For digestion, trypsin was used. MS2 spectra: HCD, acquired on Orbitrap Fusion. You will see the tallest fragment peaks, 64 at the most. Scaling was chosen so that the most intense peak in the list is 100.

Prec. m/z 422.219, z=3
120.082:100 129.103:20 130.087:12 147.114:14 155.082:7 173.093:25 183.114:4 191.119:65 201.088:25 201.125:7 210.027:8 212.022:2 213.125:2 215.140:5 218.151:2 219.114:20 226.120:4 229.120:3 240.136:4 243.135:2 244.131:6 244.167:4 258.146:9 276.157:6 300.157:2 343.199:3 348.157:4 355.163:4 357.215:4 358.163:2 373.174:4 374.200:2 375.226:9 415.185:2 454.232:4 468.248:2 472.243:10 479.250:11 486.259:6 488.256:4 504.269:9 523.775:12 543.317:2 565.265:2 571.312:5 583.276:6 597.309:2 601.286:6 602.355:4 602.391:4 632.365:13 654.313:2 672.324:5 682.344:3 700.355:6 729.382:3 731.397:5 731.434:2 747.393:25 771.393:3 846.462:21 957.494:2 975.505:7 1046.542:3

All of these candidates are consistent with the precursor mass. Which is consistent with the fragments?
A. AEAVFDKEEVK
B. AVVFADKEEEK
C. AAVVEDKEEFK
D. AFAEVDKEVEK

D.

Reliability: 0.99
Fragment annotation: 120.082: F immonium, 129.103: y1-H2O+, 130.087: y1-NH3+, 147.114: y1+, 173.093: int AE-CO, 191.119: a2+, 201.088: int AE, 201.125: int EV-CO, 219.114: b2+, 229.120: int EV, 244.131: int DK, 258.146: y2-H2O+, 276.157: y2+, 300.157: int AEV, 343.199: int VDK, 348.157: int FAE, 355.163: int DKE-H2O, 357.215: y3-H2O+, 358.163: int EVE, 373.174: int DKE, 374.200: y6++, 375.226: y3+, 415.185: int AEVD, 472.243: int EVDK, 479.250: y8-H2O++, 486.259: y4-H2O+, 488.256: y8++, 504.269: y4+, 523.775: y9++, 597.309: y10++, 632.365: y5+, 729.382: y6-H2O+, 747.393: y6+, 846.462: y7+, 957.494: y8-H2O+, 975.505: y8+, 1046.542: y9+